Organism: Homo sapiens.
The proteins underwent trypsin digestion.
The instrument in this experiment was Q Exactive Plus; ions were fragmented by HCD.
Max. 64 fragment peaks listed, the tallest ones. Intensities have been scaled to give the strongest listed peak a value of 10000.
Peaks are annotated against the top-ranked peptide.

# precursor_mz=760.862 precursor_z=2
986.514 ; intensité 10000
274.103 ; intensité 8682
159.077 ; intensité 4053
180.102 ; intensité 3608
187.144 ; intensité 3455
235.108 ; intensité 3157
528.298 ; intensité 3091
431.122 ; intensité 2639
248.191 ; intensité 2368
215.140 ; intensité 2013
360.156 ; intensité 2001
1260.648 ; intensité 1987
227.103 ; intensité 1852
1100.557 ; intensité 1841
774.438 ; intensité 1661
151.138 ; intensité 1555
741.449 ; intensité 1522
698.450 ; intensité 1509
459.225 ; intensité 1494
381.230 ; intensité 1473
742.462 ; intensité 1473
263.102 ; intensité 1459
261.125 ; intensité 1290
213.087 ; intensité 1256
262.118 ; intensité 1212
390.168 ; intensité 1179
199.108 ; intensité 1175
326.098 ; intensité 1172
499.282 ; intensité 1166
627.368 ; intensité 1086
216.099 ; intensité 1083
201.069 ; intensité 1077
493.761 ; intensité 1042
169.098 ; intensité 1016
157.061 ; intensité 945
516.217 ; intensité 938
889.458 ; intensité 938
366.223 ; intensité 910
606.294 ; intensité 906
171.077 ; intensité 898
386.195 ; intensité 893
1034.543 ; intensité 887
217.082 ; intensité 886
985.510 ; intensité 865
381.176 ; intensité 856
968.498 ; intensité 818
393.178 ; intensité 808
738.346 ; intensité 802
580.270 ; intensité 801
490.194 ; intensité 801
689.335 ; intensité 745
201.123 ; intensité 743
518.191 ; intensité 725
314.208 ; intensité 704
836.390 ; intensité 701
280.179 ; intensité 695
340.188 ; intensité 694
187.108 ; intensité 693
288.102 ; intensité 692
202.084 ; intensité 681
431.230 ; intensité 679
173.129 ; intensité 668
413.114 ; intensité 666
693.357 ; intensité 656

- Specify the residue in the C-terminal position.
  K = lysine.

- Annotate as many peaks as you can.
  y1 151.138, y2 280.179, y3 381.230, y4 528.298, y5 627.368, y6 774.438, y7 889.458, y8 986.514, y8++ 493.761, y9 1100.557, b2 159.077, b3 274.103, y8-H2O 968.498, b5-NH3 518.191, int. PDF 360.156, int. PDFV 459.225, int. PDFVF 606.294

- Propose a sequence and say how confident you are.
  1. SADFNPDFVFTEK[Label:2H(4)] (99%)

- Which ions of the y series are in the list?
  y1, y2, y3, y4, y5, y6, y7, y8 and y9.

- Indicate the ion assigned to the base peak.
  mz=986.514; ion=y8; description=the last 8 residues (PDFVFTEK), charge 1+

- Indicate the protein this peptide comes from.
  Probable ATP-dependent RNA helicase DDX27 (DDX27, Q96GQ7), residues 48 to 60.